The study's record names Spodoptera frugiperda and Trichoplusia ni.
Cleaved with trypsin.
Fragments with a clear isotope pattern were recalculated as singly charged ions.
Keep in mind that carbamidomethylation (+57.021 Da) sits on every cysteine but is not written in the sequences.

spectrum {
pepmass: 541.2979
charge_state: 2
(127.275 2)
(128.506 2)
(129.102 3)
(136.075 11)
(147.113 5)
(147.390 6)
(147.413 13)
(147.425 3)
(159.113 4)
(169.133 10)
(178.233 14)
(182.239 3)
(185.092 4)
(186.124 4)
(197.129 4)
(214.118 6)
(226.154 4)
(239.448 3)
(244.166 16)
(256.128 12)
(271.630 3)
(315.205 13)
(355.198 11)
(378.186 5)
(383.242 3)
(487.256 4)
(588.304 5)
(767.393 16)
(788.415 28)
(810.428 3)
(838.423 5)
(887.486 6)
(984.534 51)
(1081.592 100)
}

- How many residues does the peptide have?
  Its length is 11 residues.

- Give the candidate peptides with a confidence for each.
  PPVSLTGDAPK - confident

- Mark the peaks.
  y1 +K	147.113
y2 +P	244.166
y3 +A	315.205
y5 +GD	487.256
y6 +T	588.304
y8 +SL	788.415
y9 +V	887.486
y10 +P	984.534
b8	767.393
b9 +A	838.423
y1-H2O	129.102
y2-H2O	226.154
p	1081.592

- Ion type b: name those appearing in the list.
  b8 and b9.

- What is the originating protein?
  10-formyltetrahydrofolate dehydrogenase (LOC113502774, A0A7E5WHS5, Trichoplusia ni), residues 2 to 12.

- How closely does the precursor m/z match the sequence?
  The mass error is -0.3 ppm, as the calculated m/z is 541.2980.

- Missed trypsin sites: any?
  It has none.